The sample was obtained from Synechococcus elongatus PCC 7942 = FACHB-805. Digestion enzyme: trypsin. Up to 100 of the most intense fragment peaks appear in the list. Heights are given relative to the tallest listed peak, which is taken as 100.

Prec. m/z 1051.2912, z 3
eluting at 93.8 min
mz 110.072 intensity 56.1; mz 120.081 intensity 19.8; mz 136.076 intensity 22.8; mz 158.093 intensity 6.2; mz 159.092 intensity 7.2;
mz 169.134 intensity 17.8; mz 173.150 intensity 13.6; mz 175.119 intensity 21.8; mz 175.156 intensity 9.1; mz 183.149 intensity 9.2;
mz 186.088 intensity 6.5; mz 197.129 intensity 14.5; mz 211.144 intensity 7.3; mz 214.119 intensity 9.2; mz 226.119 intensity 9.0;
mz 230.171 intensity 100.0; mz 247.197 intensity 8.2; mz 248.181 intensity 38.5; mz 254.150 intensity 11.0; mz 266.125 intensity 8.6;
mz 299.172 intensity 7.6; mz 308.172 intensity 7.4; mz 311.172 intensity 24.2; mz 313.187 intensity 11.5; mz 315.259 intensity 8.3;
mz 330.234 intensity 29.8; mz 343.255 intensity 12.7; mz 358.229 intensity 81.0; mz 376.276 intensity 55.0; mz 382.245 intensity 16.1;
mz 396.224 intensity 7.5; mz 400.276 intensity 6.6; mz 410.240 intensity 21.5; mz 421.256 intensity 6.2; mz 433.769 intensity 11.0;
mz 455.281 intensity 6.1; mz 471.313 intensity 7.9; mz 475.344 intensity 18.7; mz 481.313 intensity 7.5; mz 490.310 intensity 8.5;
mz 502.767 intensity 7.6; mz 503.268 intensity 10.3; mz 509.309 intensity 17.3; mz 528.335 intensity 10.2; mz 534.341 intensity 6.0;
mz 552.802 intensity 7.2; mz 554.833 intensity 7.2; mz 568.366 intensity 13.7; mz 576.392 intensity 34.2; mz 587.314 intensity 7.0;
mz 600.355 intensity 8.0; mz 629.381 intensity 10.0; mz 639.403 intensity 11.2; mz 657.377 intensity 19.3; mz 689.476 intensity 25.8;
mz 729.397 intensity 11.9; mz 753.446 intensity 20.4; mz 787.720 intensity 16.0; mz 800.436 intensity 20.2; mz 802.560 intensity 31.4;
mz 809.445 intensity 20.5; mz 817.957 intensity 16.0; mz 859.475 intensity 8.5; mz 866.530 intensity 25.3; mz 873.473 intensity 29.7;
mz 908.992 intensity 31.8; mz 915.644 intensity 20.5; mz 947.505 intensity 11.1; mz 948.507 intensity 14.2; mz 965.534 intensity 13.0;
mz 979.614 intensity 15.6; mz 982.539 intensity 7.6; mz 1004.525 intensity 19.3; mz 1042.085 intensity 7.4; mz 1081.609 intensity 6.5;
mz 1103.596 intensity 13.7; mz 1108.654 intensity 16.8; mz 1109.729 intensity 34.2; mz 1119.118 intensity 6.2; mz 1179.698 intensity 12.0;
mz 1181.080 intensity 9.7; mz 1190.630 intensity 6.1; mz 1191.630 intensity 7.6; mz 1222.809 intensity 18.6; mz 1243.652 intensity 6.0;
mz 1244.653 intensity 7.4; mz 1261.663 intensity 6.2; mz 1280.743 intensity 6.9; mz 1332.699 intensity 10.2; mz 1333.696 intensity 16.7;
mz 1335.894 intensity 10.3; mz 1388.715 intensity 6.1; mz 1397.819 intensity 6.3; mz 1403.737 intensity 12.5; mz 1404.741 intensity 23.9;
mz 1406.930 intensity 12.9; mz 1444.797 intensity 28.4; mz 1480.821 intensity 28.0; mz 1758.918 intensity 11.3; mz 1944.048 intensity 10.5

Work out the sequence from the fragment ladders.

Precursor (3+) at m/z 1051.2912: neutral mass 3150.852 Da.

Here is the y series, read from the C-terminus and starting from water plus a proton (19.018):
y1 376.276: +357.258 = K(+229.16)
y2 475.344: +99.068 = V
y3 576.392: +101.048 = T
y4 689.476: +113.084 = L/I
y5 802.560: +113.084 = L/I
y6 915.644: +113.084 = L/I
y8 1109.729: +194.085 = tentatively G + H, order unknown
y9 1222.809: +113.080 = L/I
y10 1335.894: +113.085 = L/I
y11 1406.930: +71.036 = A
What remains between the final y ion and the whole peptide (MH+)? 1744.93 = unidentified residues

The b series goes from the N-terminus, and its starting value is a proton (1.007):
b1 358.229: +357.222 = Q with the terminal +229.16
b2 455.281: +97.052 = P
b3 568.366: +113.085 = L/I
b4 639.403: +71.037 = A
b5 753.446: +114.043 = N
b6 866.530: +113.084 = L/I
b7 979.614: +113.084 = L/I
b8 1108.654: +129.040 = E
b9 1179.698: +71.044 = A
b10 1280.743: +101.045 = T
b12 1480.821: +200.078 = tentatively A + E, order unknown

The complement of y 1406.930 lies 265.12 from b 1480.821: tentatively H + Q, order unknown

Reading, N- to C-terminus: [TMT6plex]-QPLANLLEAT(200.078 Da)(265.12 Da)ALL(194.085 Da)LLLTVK[TMT6plex] (unresolved stretches are given as masses). Leu and Ile weigh the same, so both are written L.

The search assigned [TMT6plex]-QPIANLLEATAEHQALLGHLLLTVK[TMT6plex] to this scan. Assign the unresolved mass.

The gap of 200.078 is AE, calculated 200.080.
The gap of 265.12 is HQ, calculated 265.117.
The gap of 194.085 is GH, calculated 194.080.
Calculated mass 3150.853 Da; observed 3150.852 Da.

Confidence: 99%
Identified fragments: 376.28: y1 +K[TMT6plex] | 475.34: y2 +V | 576.39: y3 +T | 689.48: y4 +L | 802.56: y5 +L | 915.64: y6 +L | 1109.73: y8 +GH | 1222.81: y9 +L | 1335.89: y10 +L | 1406.93: y11 +A | 1397.82: y24++ | 358.23: b1 +[TMT6plex]-Q | 455.28: b2 +P | 568.37: b3 +I | 639.40: b4 +A | 753.45: b5 +N | 866.53: b6 +L | 979.61: b7 +L | 1108.65: b8 +E | 1179.70: b9 +A | 1280.74: b10 +T | 1480.82: b12 +AE | 809.45: b13++ +H | 873.47: b14++ +Q | 908.99: b15++ +A | 965.53: b16++ +L | 1119.12: b19++ +LGH | 800.44: b13-H2O++ | 330.23: a1 | 158.09: internal AN-CO | 183.15: internal PI-CO | 186.09: internal AN | 211.14: internal PI | 266.13: internal HQ | 299.17: internal IAN | 308.17: internal LGH | 313.19: internal QAL | 396.22: internal PIAN | 421.26: internal LLGH | 509.31: internal PIANL | 110.07: immonium H | 230.17: intact tag